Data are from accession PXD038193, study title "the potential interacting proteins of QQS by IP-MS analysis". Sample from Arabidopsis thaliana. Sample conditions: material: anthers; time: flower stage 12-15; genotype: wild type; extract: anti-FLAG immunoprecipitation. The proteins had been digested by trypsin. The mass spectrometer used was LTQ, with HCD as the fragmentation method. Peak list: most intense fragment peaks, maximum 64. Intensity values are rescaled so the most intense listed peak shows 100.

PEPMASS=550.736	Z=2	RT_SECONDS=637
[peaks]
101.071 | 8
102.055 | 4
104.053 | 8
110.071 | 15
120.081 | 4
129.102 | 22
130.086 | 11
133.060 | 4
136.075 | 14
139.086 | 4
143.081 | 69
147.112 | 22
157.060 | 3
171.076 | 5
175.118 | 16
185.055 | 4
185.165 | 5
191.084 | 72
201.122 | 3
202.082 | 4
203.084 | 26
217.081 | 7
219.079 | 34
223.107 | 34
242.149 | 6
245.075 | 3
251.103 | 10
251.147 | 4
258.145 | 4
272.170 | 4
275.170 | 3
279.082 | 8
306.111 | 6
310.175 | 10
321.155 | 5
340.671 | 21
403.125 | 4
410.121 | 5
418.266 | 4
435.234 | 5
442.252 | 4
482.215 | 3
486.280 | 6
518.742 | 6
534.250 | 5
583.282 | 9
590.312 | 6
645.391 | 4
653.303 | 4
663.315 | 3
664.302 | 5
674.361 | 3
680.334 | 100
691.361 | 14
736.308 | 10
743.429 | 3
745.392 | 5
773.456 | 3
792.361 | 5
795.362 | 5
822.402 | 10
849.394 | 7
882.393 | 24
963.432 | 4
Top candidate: SMSDPGSTYR (0.99)
PTMs: none; Monoisotopic mass: 1099.4604 Da; Bond coverage: 5 of 9; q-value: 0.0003; Order taken from the database: S1-M2, G6-Y9
Fragment assignments:
y(6)	680.334
a(2)	191.084
b(2)	219.079
y(8)	882.393
y(6)²⁺	340.671
y(1)	175.118
Imm-Y	136.075
y(5)	583.282
Imm-M	104.053
b(3)	306.111
y(2)-NH3	321.155
y(7)	795.362
b(4)-H2O	403.125